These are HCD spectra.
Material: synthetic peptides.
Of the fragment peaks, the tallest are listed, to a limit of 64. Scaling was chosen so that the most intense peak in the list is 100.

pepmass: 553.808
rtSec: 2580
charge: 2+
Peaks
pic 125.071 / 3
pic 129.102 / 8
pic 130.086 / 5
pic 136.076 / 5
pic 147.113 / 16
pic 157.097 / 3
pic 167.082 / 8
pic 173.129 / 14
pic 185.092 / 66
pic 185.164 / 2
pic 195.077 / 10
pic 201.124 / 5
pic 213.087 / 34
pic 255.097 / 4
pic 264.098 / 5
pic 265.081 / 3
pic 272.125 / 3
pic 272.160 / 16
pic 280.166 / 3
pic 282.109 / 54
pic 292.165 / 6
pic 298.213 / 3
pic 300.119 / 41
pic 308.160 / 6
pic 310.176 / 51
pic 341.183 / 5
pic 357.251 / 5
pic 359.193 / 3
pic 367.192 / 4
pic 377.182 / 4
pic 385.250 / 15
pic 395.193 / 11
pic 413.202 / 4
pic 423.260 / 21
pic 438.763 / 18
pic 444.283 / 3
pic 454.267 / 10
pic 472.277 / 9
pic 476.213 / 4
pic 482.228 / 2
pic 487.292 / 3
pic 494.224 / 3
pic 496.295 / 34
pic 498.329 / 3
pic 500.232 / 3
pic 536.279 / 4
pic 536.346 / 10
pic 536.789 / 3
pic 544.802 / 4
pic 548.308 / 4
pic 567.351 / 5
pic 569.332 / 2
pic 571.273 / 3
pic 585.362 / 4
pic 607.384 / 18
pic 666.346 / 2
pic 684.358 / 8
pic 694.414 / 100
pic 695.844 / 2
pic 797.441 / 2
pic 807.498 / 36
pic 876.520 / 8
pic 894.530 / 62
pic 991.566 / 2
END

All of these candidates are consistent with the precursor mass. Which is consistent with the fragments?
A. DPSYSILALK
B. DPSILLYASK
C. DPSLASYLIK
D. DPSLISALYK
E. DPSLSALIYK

The peptide is DPSLSALIYK (E).

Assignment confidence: near certain, 99%
Assigned peaks:
y1-H2O	129.102
y1-NH3	130.086
immonium Y	136.076
y1	147.113
internal-SL-CO	173.129
a2	185.092
b2-H2O	195.077
internal-SL	201.124
b2	213.087
a3	272.125
internal-LSA	272.160
b3-H2O	282.109
y2-H2O	292.165
internal-ALI	298.213
b3	300.119
y2	310.176
internal-SLSA	359.193
b4-H2O	395.193
b4	413.202
y3	423.260
y8-H2O^2	438.763
b5-H2O	482.228
y9-H2O^2	487.292
y9^2	496.295
b5	500.232
y4	536.346
precursor-H2O^2	544.802
internal-PSLSAL	569.332
b6	571.273
y5	607.384
b7-H2O	666.346
b7	684.358
y6	694.414
b8	797.441
y7	807.498
y8-H2O	876.520
y8	894.530